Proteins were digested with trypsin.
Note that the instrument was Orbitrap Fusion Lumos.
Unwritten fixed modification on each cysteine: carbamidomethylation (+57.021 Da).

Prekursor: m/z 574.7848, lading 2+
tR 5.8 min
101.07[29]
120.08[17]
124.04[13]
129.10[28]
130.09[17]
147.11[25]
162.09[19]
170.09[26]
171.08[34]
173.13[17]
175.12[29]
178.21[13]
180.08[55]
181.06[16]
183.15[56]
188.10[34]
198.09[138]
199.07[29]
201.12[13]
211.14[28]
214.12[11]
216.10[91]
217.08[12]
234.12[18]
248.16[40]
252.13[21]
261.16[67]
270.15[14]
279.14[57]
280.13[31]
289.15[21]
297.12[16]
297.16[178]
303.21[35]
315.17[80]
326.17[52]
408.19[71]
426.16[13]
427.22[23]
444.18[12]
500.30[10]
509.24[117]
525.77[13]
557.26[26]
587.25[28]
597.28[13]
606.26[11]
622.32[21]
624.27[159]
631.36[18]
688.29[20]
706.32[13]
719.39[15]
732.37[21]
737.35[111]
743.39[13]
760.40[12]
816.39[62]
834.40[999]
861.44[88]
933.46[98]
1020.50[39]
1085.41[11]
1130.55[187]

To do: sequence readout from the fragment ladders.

The precursor m/z of 574.7848 at charge 2+ translates to a neutral mass of 1147.555 Da.

y ions in order from the C-terminus, measured from water plus a proton (19.018):
y1 147.11: +128.09 = K
y2 248.16: +101.05 = T
y3 408.19: +160.03 = C(+57.02)
y4 509.24: +101.05 = T
y5 624.27: +115.03 = D
y6 737.35: +113.08 = L/I
y7 834.40: +97.05 = P
y8 933.46: +99.06 = V
y9 1020.50: +87.04 = S
Step from the final y ion to the whole peptide (MH+): 128.06 = Q

b series | from N-terminus | start H+ (1.007):
b2 216.10: +215.09 = a gap that could be N + T, or Q + S
b3 315.17: +99.07 = V

QSVPLDTCTK is the matched peptide, and its calculated mass is 1147.554 Da. Note that the steps do not separate L from I.

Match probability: 0.99
Fragment assignments: 101.07 = a1, 129.10 = y1-18, 130.09 = y1-17, 147.11 = y1, 183.15 = int(PL-28), 188.10 = a2, 198.09 = b2-18, 199.07 = b2-17, 211.14 = int(PL), 216.10 = b2, 217.08 = int(DT), 248.16 = y2, 297.16 = b3-18, 315.17 = b3, 326.17 = int(PLD), 408.19 = y3, 427.22 = int(PLDT), 509.24 = y4, 587.25 = int(PLDTC), 606.26 = y5-18, 622.32 = b6-18, 624.27 = y5, 688.29 = int(PLDTCT), 737.35 = y6, 816.39 = y7-18, 834.40 = y7, 933.46 = y8, 1020.50 = y9